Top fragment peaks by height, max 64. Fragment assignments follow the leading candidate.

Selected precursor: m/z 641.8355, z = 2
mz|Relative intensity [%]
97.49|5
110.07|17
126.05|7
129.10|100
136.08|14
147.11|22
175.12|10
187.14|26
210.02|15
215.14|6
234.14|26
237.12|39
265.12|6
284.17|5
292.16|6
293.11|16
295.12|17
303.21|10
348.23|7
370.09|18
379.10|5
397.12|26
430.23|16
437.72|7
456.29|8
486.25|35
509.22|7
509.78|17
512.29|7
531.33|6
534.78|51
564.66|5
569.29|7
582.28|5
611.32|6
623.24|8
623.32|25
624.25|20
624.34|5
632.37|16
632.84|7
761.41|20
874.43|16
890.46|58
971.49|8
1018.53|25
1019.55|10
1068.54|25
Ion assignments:
  147.11 y1
  303.21 y2
  531.33 y4
  632.37 y5
  761.41 y6
  890.46 y7
  1018.53 y8
  509.78 y8^2
  265.12 b2
  129.10 y1-H2O
  237.12 a2
  632.84 parent-H2O^2
  136.08 imm Y
Sequence: TYKEETLDRK (99%)
PTMs: none | Elemental formula: C55H91N15O20 | Calculated mass: 1281.6565 Da | Precursor error: -0.0 ppm | Explained intensity: 41% | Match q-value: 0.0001

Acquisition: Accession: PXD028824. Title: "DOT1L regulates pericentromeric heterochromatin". The analysed material came from Mus musculus. Sample conditions: material: embryonic stem cells. The digest was prepared with trypsin. Data were collected on Q Exactive Plus.